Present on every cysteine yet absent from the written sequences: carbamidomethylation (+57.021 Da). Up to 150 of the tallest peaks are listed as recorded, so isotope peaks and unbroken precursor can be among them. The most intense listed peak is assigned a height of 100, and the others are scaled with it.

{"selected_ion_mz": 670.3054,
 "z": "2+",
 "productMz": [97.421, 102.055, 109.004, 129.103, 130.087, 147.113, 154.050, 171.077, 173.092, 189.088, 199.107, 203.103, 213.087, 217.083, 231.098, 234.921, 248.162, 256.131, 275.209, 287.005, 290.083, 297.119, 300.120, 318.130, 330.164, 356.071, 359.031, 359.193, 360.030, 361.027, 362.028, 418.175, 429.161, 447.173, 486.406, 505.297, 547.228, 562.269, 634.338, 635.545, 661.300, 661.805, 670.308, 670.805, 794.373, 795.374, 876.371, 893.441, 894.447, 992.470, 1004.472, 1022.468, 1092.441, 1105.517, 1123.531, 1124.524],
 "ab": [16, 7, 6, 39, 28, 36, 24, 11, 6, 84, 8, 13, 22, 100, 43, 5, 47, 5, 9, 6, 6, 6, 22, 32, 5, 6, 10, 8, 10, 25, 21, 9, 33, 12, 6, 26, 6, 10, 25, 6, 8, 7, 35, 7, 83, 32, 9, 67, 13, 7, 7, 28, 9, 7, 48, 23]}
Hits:
1) SETEVCEKETK: firm, 99%
PTMs: only the fixed ones
Chemical formula: C53H90N14O24S
Precursor mass error: -0.8 ppm
Explained intensity: 80%
Bonds covered: 8 of 10
Stretches of unproven order: S1-E2, K8-E9
Interpreted peaks: immonium E = 102.055 | y1-H2O = 129.103 | y1-NH3 = 130.087 | y1 = 147.113 | a2 = 189.088 | internal ET-CO = 203.103 | internal ET-H2O = 213.087 | b2 = 217.083 | internal ET = 231.098 | y2 = 248.162 | internal CE = 290.083 | b3-H2O = 300.120 | b3 = 318.130 | internal TEV = 330.164 | y3-H2O = 359.193 | internal CEK = 418.175 | b4-H2O = 429.161 | b4 = 447.173 | y4 = 505.297 | y9 2+ = 562.269 | y5 = 634.338 | precursor-H2O 2+ = 661.300 | precursor-H2O 2+ isotope = 661.805 | precursor 2+ = 670.308 | precursor 2+ isotope = 670.805 | y6 = 794.373 | y6 isotope = 795.374 | y7 = 893.441 | y7 isotope = 894.447 | y8-H2O = 1004.472 | b9 = 1092.441 | y9-H2O = 1105.517 | y9 = 1123.531 | y9 isotope = 1124.524

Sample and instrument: Species of origin: Xenopus tropicalis. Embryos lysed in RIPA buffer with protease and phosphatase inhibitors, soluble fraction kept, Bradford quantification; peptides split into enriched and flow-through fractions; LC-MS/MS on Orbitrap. Sample details: material: whole embryo lysate, soluble fraction; genotype: wild type; treatment: uninjected control; time: stage 10. Instrument = LTQ Orbitrap Elite.